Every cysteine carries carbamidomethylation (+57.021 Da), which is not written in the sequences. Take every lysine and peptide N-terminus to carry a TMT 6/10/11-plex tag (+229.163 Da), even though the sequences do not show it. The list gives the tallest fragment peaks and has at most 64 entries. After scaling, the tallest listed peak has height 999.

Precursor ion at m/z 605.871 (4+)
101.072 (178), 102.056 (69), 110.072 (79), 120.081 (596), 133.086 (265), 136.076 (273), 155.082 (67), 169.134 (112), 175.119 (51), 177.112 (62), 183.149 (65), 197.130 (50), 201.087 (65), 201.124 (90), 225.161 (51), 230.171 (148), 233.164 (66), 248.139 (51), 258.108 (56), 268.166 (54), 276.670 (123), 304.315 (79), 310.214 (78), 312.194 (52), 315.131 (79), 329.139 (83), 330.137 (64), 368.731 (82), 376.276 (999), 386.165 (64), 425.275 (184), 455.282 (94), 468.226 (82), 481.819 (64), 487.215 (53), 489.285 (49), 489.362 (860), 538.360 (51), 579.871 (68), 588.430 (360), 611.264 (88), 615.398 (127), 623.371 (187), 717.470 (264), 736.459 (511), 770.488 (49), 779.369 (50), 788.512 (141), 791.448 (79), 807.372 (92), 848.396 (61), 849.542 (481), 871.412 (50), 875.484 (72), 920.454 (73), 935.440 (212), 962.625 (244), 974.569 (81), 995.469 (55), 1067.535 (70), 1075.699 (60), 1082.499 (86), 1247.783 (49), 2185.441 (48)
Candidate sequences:
#1 PQPAILLLTAAQDAAEVLK - high, 99%
Modifications: only the fixed ones
Chemical formula: C105[13C]8H192N24[15N]2O31
Calculated monoisotopic mass: 2419.4456 Da
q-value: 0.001
Source protein: Torsin-1A-interacting protein 1 (Tor1aip1, Q5PQX1)
Order not shown by the fragments: P1-Q2, P3-A4, T9-A10, A11-Q12, D13-A14
Labelled peaks: y1 376.276; y2 489.362; y3 588.430; y4 717.470; y5 788.512; y7 974.569; b2 455.282; b4 623.371; b5 736.459; b6 849.542; b7 962.625; b8 1075.699; b10 1247.783; y5-18 770.488; int AE 201.087; int DAA 258.108; int AQD 315.131; int AAQD 386.165; Imm-Q 101.072; Imm-E 102.056; cleaved tag 230.171

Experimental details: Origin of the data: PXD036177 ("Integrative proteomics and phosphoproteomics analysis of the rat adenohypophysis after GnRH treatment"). The analysed material came from Rattus norvegicus. The sample: material: adenohypophysis; multiplexed conditions: negative control and GnRH (gonadorelin) treated. The digestion used trypsin. Acquired on Q Exactive HF with HCD.